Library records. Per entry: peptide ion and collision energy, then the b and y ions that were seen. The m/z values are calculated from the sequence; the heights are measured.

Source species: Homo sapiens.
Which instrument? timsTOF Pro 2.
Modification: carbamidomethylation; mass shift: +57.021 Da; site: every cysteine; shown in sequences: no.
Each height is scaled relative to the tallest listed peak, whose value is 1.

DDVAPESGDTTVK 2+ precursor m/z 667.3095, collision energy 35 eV
231.061 [0.11] = b2
330.130 [0.61] = b3
347.229 [0.14] = y3
401.167 [0.16] = b4
448.277 [0.11] = y4
563.304 [0.17] = y5
620.325 [0.09] = y6
627.262 [0.18] = b6
707.357 [0.51] = y7
836.400 [0.19] = y8
933.452 [1.00] = y9
1004.490 [0.10] = y10
1103.558 [0.09] = y11

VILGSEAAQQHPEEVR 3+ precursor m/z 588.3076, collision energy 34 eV
274.187 [0.41] = y2
326.244 [0.59] = b3
532.273 [0.20] = y4
547.273 [0.36] = y9(2+)
582.791 [0.34] = y10(2+)
599.340 [0.24] = b6
616.325 [0.65] = b12(2+)
629.325 [0.90] = y5
690.829 [0.46] = y12(2+)
719.339 [1.00] = y13(2+)
766.384 [0.42] = y6
775.882 [0.41] = y14(2+)
832.424 [0.25] = y15(2+)
894.443 [0.70] = y7
1022.501 [0.50] = y8
1093.538 [0.25] = y9
1164.576 [0.40] = y10

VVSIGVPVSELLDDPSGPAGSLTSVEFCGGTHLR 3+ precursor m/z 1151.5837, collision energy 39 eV
425.262 [0.50] = y3
456.282 [1.00] = b5
555.350 [0.41] = b6
640.353 [0.28] = y6
751.471 [0.31] = b8
782.383 [0.19] = y14(2+)
947.452 [0.45] = y8
967.546 [0.16] = b10
1015.492 [0.49] = y20(2+)
1073.005 [0.35] = y21(2+)
1076.494 [0.13] = y9
1080.630 [0.20] = b11
1130.519 [0.43] = y22(2+)
1187.061 [0.60] = y23(2+)
1193.714 [0.57] = b12
1351.640 [0.80] = y26(2+)
1423.768 [0.31] = b14
1449.701 [0.29] = y28(2+)
1499.235 [0.34] = y29(2+)
1527.745 [0.32] = y30(2+)
1584.287 [0.35] = y31(2+)

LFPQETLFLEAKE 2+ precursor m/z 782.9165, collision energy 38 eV
261.160 [0.61] = b2
276.155 [0.81] = y2
347.193 [1.00] = y3
476.235 [0.64] = y4
589.319 [0.72] = y5
615.314 [0.44] = b5
716.361 [0.57] = b6
736.388 [0.47] = y6
829.445 [0.31] = b7
849.472 [0.50] = y7
950.519 [0.71] = y8
1079.562 [0.58] = y9
1207.620 [0.90] = y10
1218.641 [0.26] = b10
1304.673 [0.37] = y11

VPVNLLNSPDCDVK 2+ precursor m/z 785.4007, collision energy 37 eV
410.240 [0.85] = b4
521.239 [0.68] = y4
523.324 [0.58] = b5
636.408 [0.73] = b6
733.319 [0.70] = y6
750.451 [0.66] = b7
820.351 [0.82] = y7
837.483 [0.97] = b8
934.393 [0.69] = y8
1047.478 [0.77] = y9
1160.562 [1.00] = y10
1373.673 [0.72] = y12

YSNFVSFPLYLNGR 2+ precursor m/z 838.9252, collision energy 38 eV
232.140 [0.14] = y2
251.103 [0.10] = b2
346.183 [0.37] = y3
365.146 [0.24] = b3
459.267 [0.46] = y4
512.214 [0.33] = b4
611.282 [0.25] = b5
622.331 [0.16] = y5
698.314 [0.13] = b6
735.415 [0.16] = y6
832.468 [1.00] = y7
845.383 [0.33] = b7
979.536 [0.20] = y8
1055.520 [0.06] = b9
1066.568 [0.80] = y9
1165.636 [0.26] = y10
1312.705 [0.04] = y11
1331.667 [0.02] = b11
1426.748 [0.05] = y12
1445.710 [0.12] = b12
1513.780 [0.05] = y13

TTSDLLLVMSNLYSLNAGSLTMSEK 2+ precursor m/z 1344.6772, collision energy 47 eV
363.187 [0.43] = y3
494.228 [0.48] = y4
595.276 [0.43] = y5
631.330 [0.46] = b6
708.360 [0.46] = y6
744.414 [0.84] = b7
843.482 [0.33] = b8
852.413 [0.51] = y8
923.450 [0.43] = y9
974.523 [0.46] = b9
1037.493 [0.53] = y10
1061.555 [0.44] = b10
1237.609 [0.41] = y12
1400.673 [1.00] = y13
1451.745 [0.26] = b13
1538.777 [0.20] = b14

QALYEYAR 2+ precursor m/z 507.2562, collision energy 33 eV
409.219 [1.00] = y3
538.262 [0.53] = y4
701.325 [0.75] = y5
814.409 [0.66] = y6
885.446 [0.37] = y7

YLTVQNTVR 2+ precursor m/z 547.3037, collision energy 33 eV
277.155 [0.27] = b2
375.235 [0.27] = y3
378.202 [0.18] = b3
477.271 [0.10] = b4
489.278 [0.05] = y4
617.337 [0.81] = y5
716.405 [0.21] = y6
817.453 [1.00] = y7
930.537 [0.19] = y8

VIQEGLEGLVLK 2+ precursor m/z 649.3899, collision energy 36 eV
213.160 [0.96] = b2
341.218 [1.00] = b3
359.265 [0.50] = y3
470.261 [0.49] = b4
527.282 [0.34] = b5
529.371 [0.52] = y5
658.413 [0.25] = y6
826.430 [0.81] = b8
828.519 [0.84] = y8
939.515 [0.19] = b9
957.562 [0.96] = y9
1038.583 [0.08] = b10
1085.620 [0.28] = y10

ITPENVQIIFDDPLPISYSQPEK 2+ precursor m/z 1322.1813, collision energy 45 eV
501.267 [0.85] = y4
588.299 [0.65] = y5
654.346 [0.63] = b6
838.394 [0.27] = y7
895.488 [0.99] = b8
1008.572 [1.00] = b9
1048.531 [0.49] = y9
1155.641 [0.44] = b10
1258.668 [0.75] = y11
1595.832 [0.83] = b14

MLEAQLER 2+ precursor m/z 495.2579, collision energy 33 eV
304.162 [0.36] = y2
417.246 [0.65] = y3
545.304 [0.37] = y4
616.341 [0.93] = y5
745.384 [1.00] = y6
858.468 [0.35] = y7

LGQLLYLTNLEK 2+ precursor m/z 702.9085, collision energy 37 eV
299.171 [0.10] = b3
412.255 [0.31] = b4
503.282 [0.39] = y4
525.340 [0.36] = b5
604.330 [0.50] = y5
688.403 [0.71] = b6
717.414 [1.00] = y6
880.477 [0.48] = y7
993.562 [0.39] = y8
1016.578 [0.27] = b9
1106.646 [0.51] = y9

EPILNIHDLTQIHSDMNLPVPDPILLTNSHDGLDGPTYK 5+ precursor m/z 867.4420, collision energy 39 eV
483.232 [0.19] = y9(2+)
508.277 [0.52] = y4
565.298 [0.83] = y5
567.314 [0.16] = b5
595.278 [0.67] = y11(2+)
680.325 [0.07] = y6
702.823 [0.63] = y13(2+)
759.365 [0.42] = y14(2+)
815.907 [0.43] = y15(2+)
817.457 [0.18] = b7
850.430 [0.50] = y8
863.942 [0.43] = b15(2+)
872.449 [0.61] = y16(2+)
920.976 [0.44] = y17(2+)
932.484 [0.27] = b8
965.457 [0.33] = y9
978.489 [0.93] = y18(2+)
986.483 [0.44] = b17(2+)
1027.016 [1.00] = y19(2+)
1043.025 [0.67] = b18(2+)
1045.568 [0.30] = b9
1076.550 [0.26] = y20(2+)
1091.552 [0.33] = b19(2+)
1102.516 [0.27] = y10
1125.076 [0.35] = y21(2+)
1141.086 [0.30] = b20(2+)
1146.615 [0.32] = b10
1189.548 [0.44] = y11
1303.591 [0.30] = y12
1404.639 [0.19] = y13
1517.723 [0.27] = y14